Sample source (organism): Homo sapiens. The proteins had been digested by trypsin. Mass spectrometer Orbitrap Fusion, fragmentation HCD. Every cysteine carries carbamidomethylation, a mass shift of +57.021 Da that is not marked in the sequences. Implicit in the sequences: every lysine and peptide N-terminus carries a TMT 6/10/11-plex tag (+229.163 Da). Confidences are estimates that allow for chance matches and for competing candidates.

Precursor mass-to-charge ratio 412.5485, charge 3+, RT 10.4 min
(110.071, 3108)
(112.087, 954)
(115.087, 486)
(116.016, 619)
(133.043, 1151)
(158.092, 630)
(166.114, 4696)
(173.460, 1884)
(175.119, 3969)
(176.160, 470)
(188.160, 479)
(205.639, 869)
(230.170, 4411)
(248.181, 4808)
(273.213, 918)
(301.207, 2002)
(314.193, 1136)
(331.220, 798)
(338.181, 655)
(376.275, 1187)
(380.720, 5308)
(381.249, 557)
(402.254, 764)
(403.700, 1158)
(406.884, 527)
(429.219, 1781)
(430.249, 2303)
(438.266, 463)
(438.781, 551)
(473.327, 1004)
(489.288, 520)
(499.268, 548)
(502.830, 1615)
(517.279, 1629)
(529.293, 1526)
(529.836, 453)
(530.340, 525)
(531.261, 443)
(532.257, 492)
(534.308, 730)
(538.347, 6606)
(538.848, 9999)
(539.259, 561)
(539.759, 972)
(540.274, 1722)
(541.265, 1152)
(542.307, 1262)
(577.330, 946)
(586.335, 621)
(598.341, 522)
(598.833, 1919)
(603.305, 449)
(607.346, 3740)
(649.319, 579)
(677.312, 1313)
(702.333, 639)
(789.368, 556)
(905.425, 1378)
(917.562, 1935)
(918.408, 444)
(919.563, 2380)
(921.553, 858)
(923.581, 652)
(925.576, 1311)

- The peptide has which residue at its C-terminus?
  R (arginine).

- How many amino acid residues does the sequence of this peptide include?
  8 residues in total.

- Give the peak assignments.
  y_1	175.119
y_2	331.220
y_2(2+)	166.114
y_6(2+)	403.700
b_1	301.207
b_2	430.249
b_3	517.279
b_4	677.312
b_6	905.425
b_7(2+)	531.261
y_1-NH3	158.092
y_2-NH3	314.193
y_3-NH3	429.219
y_4-NH3	542.307
y_5-NH3	702.333
y_6-NH3	789.368
y_7-NH3	918.408
b_3-H2O	499.268
a_1	273.213
a_2	402.254
a_3	489.288
a_4	649.319
immonium R-NH3	112.087
immonium C(cam)	133.043
whole tag	230.170

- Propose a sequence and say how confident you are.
  AESCLDRR
Assignment confidence: strong
Runners-up: -

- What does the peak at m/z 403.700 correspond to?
  At m/z 403.700: y_6(2+), corresponding to the last 6 residues (SCLDRR), charge 2+.

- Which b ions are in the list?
  b1, b2, b3, b4, b6 and b7.

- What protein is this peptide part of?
  Inositol hexakisphosphate kinase 1 (IP6K1, Q92551), residues 346 to 353.